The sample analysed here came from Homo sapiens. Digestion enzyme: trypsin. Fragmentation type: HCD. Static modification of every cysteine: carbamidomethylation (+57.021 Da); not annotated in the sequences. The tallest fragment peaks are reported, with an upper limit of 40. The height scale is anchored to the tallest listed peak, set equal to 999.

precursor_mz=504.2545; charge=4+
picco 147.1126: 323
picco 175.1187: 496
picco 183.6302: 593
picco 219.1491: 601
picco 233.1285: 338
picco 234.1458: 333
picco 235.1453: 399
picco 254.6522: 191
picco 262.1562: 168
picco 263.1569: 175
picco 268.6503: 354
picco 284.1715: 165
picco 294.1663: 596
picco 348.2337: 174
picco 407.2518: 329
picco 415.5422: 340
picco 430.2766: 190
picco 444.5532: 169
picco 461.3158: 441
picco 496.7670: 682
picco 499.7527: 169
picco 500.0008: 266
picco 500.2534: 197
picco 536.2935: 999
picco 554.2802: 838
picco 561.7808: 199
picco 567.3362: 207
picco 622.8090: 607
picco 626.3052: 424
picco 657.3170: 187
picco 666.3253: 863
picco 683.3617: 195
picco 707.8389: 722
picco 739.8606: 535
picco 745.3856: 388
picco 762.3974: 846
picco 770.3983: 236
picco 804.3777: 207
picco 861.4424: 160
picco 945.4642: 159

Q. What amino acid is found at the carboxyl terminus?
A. Arginine, R.

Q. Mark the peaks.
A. 175.1187 y1; 268.6503 b4^2+; 294.1663 b2; 407.2518 b3; 415.5422 y9^3+; 444.5532 y10^3+; 496.7670 y7^2+; 499.7527 precursor-H2O^4+; 500.0008 precursor-NH3^4+; 500.2534 precursor-NH3^4+ M+1; 536.2935 b4; 554.2802 y8^2+; 622.8090 y9^2+; 666.3253 y10^2+; 683.3617 b5; 739.8606 y11^2+; 770.3983 b6; 804.3777 y12^2+

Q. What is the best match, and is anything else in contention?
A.
1. RHLEFSHDQYRELQR [firm, 99%]

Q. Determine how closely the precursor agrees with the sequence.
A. The computed m/z is 504.2555; the error is therefore -2.0 ppm.

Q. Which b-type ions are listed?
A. b2, b3, b4, b5 and b6.

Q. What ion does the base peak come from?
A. m/z 536.2935, ion b4, the first 4 residues (RHLE), charge 1+.